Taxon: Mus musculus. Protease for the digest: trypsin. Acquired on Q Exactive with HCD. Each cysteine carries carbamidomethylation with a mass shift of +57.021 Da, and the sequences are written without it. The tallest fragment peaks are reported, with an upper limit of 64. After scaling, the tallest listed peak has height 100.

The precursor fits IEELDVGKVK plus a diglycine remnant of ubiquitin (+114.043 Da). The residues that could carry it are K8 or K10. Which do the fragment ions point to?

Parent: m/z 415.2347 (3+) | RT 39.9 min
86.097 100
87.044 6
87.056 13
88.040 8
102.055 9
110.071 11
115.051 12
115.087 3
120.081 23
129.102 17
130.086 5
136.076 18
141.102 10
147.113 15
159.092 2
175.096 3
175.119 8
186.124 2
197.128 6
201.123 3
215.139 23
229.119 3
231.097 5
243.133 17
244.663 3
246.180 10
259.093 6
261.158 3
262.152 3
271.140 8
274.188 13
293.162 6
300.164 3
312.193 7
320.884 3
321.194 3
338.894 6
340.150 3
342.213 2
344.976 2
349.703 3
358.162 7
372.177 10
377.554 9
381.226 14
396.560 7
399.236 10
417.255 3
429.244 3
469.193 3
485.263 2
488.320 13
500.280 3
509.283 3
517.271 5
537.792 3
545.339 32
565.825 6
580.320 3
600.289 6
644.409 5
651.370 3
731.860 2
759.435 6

The site of modification is K8; the peptide is IEELDVGK[GG]VK. Judged by y1 at 147.113 and y2 at 246.180, the fit is to K8 and not to K10.

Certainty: confident
Fragment matches: {"immonium L/I": 86.10, "immonium D": 88.04, "immonium E": 102.06, "y1-H2O": 129.10, "y1-NH3": 130.09, "y1": 147.11, "LD-CO internal": 201.12, "a2": 215.14, "LD internal": 229.12, "EE-CO internal": 231.10, "b2": 243.13, "y3^2": 244.66, "y2": 246.18, "EE internal": 259.09, "GK[GG] internal": 300.16, "ELD-H2O internal": 340.15, "K[GG]V internal": 342.21, "ELD internal": 358.16, "b3": 372.18, "VGK[GG] internal": 399.24, "b4": 485.26, "y3": 488.32, "y4": 545.34, "b5": 600.29, "y5": 644.41, "y6": 759.44}